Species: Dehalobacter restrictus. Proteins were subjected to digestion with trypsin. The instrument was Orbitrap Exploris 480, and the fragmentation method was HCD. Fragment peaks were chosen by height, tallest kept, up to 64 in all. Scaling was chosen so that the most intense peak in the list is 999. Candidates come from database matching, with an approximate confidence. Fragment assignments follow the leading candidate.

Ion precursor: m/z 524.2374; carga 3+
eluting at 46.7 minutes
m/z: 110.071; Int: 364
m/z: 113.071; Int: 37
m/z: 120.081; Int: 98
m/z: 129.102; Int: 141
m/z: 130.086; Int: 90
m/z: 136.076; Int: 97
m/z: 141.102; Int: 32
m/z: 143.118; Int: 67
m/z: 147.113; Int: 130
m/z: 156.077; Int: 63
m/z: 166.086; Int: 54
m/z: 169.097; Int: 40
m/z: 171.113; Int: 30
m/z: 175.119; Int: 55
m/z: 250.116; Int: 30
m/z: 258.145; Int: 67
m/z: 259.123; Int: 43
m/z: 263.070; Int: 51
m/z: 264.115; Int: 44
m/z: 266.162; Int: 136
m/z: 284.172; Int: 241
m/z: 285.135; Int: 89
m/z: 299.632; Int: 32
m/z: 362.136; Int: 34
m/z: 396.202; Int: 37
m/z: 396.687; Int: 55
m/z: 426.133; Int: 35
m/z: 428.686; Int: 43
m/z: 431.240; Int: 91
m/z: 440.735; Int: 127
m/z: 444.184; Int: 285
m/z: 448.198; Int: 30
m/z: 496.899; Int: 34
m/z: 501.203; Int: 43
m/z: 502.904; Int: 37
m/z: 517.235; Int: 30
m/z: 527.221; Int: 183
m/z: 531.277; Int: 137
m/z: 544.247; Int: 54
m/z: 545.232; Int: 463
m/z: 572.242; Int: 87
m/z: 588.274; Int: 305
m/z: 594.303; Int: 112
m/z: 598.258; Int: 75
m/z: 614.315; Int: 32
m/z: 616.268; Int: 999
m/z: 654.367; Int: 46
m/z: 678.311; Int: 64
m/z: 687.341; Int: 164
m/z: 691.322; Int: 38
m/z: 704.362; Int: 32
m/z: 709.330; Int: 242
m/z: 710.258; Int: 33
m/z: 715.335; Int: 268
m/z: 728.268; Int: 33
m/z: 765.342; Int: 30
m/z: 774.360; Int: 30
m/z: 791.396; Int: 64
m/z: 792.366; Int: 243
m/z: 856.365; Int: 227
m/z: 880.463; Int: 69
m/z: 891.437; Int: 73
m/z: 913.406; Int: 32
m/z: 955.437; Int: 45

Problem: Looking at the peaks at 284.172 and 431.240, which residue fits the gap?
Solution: A residue mass of 147.068, that of phenylalanine (F), matches the observed gap of 147.068.

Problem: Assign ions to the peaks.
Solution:
110.071	imm(H)
120.081	imm(F)
129.102	y1-H2O
130.086	y1-NH3
136.076	imm(Y)
143.118	AV-CO internal
147.113	y1
156.077	b3-H2O^2
171.113	AV internal
263.070	M[Oxidation]D internal
264.115	b5-H2O^2
266.162	y2-H2O
284.172	y2
285.135	FH internal
299.632	b6-H2O^2
362.136	VM[Oxidation]D internal
396.687	y6-CH4SO^2
426.133	M[Oxidation]DY internal
428.686	y6^2
431.240	y3
444.184	b4
448.198	YFH internal
502.904	p-CH4SO^3
517.235	a5
527.221	b5-H2O
545.232	b5
588.274	a6
594.303	y4
598.258	b6-H2O
616.268	b6
687.341	a7
691.322	y5-H2O
709.330	y5
715.335	b7
792.366	y6-CH4SO
856.365	y6
891.437	y7-CH4SO
913.406	b9-CH4SO
955.437	y7

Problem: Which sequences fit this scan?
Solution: RDGDTAVM[Oxidation]DYFHK (firm, 99%)

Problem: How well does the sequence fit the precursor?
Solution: The calculated m/z equals 524.2367; accordingly, the error equals +1.4 ppm.

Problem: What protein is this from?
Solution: Glutamate--tRNA ligase (gltX, A0A857DG48), residues 254 to 266.

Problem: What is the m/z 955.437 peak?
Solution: That peak, m/z 955.437, is y7: the last 7 residues (VMDYFHK), charge 1+.

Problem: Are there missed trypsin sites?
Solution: Missed sites: 1, after R1.